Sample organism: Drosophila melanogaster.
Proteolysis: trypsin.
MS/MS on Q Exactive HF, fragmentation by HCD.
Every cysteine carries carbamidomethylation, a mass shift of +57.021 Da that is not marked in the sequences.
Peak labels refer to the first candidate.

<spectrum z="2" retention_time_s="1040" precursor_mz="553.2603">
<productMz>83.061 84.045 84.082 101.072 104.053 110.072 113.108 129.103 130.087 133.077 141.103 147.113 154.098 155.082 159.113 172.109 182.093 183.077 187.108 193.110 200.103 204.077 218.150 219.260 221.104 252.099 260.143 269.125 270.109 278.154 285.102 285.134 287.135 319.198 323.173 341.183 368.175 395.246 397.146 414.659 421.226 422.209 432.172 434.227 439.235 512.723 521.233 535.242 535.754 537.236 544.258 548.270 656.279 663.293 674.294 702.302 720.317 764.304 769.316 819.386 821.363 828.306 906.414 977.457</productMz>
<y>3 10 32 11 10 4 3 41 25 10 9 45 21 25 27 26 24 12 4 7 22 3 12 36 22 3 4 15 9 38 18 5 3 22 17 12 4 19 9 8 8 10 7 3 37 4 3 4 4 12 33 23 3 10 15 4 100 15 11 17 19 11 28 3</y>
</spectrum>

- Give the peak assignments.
  147.113: y1 +K
218.150: y2 +A
319.198: y3 +T
434.227: y4 +D
548.270: y5 +N
663.293: y6 +D
720.317: y7 +G
819.386: y8 +V
906.414: y9 +S
977.457: y10 +A
200.103: b2 +QA
287.135: b3 +S
129.103: y1-H2O
130.087: y1-NH3
702.302: y7-H2O
182.093: b2-H2O
183.077: b2-NH3
269.125: b3-H2O
270.109: b3-NH3
769.316: b8-H2O
101.072: a1
172.109: a2
544.258: precursor-H2O++
159.113: SV-CO internal
187.108: SV internal
84.045: Q-NH3 immonium
84.082: K-NH3 immonium

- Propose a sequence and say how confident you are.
  QASVGDNDTAK - 99%

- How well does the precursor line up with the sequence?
  The theoretical value, m/z 553.2596, yields a relative error of +1.2 ppm.